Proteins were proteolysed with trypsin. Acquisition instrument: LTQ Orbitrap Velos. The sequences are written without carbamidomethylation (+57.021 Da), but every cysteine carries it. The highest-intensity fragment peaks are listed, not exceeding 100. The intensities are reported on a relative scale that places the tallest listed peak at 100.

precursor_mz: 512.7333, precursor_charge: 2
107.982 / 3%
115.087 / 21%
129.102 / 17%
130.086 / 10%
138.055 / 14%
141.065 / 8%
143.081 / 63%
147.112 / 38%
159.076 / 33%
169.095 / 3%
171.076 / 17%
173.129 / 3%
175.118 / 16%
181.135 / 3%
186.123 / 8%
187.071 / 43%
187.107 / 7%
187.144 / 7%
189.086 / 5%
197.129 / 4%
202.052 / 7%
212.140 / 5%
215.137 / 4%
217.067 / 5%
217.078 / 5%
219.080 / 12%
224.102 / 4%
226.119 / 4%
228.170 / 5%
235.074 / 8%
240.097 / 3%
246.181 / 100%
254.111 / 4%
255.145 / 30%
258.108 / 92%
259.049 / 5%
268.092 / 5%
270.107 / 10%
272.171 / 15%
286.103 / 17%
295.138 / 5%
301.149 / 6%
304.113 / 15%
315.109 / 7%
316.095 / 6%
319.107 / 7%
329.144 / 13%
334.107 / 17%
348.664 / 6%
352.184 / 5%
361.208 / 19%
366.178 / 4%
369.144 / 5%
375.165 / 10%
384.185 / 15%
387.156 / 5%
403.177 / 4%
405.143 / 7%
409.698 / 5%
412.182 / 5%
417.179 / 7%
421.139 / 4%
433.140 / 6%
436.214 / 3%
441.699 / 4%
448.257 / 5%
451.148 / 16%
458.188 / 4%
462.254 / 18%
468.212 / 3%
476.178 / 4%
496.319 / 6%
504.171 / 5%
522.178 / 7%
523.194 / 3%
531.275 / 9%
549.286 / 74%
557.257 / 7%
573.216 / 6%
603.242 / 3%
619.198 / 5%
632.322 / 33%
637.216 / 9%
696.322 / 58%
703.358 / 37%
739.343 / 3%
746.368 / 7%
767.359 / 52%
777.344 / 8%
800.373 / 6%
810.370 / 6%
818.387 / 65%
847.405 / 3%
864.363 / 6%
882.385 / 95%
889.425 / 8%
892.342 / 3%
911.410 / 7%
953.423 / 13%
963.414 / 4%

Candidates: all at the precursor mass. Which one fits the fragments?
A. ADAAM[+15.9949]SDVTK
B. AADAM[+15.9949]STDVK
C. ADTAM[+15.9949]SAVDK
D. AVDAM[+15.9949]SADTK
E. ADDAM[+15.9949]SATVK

Result: B, AADAM[+15.9949]STDVK. Series b and y, matched ions: 12 for A, 16 for B, 4 for C, 3 for D and 4 for E.

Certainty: 99%
Peak annotations: {"115.09": "a2", "129.10": "y1-H2O", "130.09": "y1-NH3", "143.08": "b2", "147.11": "y1", "159.08": "int(AD-CO)", "171.08": "int(ST-H2O)", "187.07": "int(AD)", "189.09": "int(ST)", "219.08": "int(AM[+15.9949])", "228.17": "y2-H2O", "235.07": "int(M[+15.9949]S)", "240.10": "b3-H2O", "246.18": "y2", "258.11": "b3", "286.10": "int(STD-H2O)", "301.15": "a4", "304.11": "int(STD)", "329.14": "b4", "334.11": "int(DAM[+15.9949])", "348.66": "y6++", "352.18": "y7-CH4SO++", "361.21": "y3", "384.19": "y7++", "405.14": "int(ADAM[+15.9949])", "409.70": "y8-CH4SO++", "412.18": "b5-CH4SO", "421.14": "int(DAM[+15.9949]S)", "441.70": "y8++", "451.15": "int(M[+15.9949]STD)", "462.25": "y4", "468.21": "y9-H2O++", "476.18": "b5", "531.28": "y5-H2O", "549.29": "y5", "632.32": "y6-CH4SO", "696.32": "y6", "703.36": "y7-CH4SO", "767.36": "y7", "818.39": "y8-CH4SO", "882.39": "y8", "889.43": "y9-CH4SO", "953.42": "y9"}